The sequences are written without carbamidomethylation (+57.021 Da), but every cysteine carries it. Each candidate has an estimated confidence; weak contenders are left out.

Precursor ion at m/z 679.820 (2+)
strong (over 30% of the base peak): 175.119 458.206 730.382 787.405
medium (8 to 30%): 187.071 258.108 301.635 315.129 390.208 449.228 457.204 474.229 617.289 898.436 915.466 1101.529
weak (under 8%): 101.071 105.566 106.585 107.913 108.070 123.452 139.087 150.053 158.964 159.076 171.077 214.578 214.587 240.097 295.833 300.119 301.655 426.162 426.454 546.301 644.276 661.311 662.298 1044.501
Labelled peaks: 175.119 [y1 +R] | 390.208 [y4 +SGA] | 546.301 [y6 +GV] | 730.382 [y8 +PS] | 787.405 [y9 +G] | 915.466 [y10 +Q] | 1044.501 [y11 +E] | 1101.529 [y12 +G] | 187.071 [b2 +GE] | 258.108 [b3 +A] | 315.129 [b4 +G] | 898.436 [y10-NH3] | 449.228 [y10-H2O^2] | 240.097 [b3-H2O] | 426.162 [b5-H2O] | 159.076 [a2] | 101.071 [immonium Q]
Best hit: GEAGEQGPSGVSGAR
Confidence in the match: very high, 99%
PTMs: none | Elemental formula: C53H87N19O23 | Share of listed intensity explained: 63% | Observed mass: 1357.625 Da | Order not shown by the fragments: G1-E2, P8-S9, G10-V11, S12-A14

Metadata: Sampled organism(s): Xenopus laevis. Recorded for this sample: material: calvaria bone (frontoparietal); time: stage NF60 (metamorphic tadpole). Proteolysis: trypsin. Which instrument? Q Exactive HF-X. Where isotope peaks gave a fragment's charge, it was converted to its singly charged m/z.